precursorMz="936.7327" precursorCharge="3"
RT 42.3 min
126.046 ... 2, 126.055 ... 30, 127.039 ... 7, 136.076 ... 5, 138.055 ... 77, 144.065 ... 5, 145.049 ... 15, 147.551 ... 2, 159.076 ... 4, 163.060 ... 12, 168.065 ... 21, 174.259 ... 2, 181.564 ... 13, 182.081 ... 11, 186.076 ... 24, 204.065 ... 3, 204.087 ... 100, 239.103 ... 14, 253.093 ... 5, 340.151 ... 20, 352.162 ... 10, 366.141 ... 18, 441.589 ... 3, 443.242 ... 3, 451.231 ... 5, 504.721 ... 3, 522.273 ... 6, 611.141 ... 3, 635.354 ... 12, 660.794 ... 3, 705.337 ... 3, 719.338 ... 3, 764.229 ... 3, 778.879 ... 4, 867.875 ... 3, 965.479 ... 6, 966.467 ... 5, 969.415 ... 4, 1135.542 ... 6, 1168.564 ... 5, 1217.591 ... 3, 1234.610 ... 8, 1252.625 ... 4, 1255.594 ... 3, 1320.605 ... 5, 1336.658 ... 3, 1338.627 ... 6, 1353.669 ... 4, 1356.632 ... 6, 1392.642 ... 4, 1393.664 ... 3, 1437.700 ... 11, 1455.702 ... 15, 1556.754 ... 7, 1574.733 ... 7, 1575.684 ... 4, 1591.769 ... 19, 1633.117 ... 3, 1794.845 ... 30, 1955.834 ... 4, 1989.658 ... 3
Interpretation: DHVVALSN[Glycan:HexNAc2Hex5]ESTVTGY, probable
Modified residues: an N-glycan of composition HexNAc2Hex5 on N8
Monoisotopic mass: 2807.1754 Da
Precursor error: +0.3 ppm
Matched intensity: 66%
Protein: Contactin-1 (CNTN1, Q12860)
Organism: Homo sapiens
Neutral mass: 2807.176 Da
Peaks accounted for: 182.081 y1+ | 239.103 y2+ | 340.151 y3+ | 253.093 b2+ | 352.162 b3+ | 451.231 b4+ | 522.273 b5+ | 635.354 b6+ | 965.479 b9+ | 1252.625 b12+ | 1353.669 b13+ | 1135.542 b11-H2O+ | 1234.610 b12-H2O+ | 1336.658 b13-NH3+ | 1393.664 b14-NH3+ | 138.055 oxonium HexNAc fragment | 144.065 oxonium HexNAc fragment | 168.065 oxonium HexNAc-2H2O | 186.076 oxonium HexNAc-H2O | 204.087 oxonium HexNAc | 366.141 oxonium HexHexNAc | 1591.769 Y0+ | 1794.845 Y1+ | 159.076 internal TG | 136.076 imm(Y)

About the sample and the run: In terms of species, the sample is from Homo sapiens. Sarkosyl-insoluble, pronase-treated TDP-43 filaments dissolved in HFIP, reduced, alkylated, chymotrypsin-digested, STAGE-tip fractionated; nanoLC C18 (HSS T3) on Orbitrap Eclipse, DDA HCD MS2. The peptides result from digestion with chymotrypsin. Instrument: Orbitrap Eclipse; fragmentation: HCD.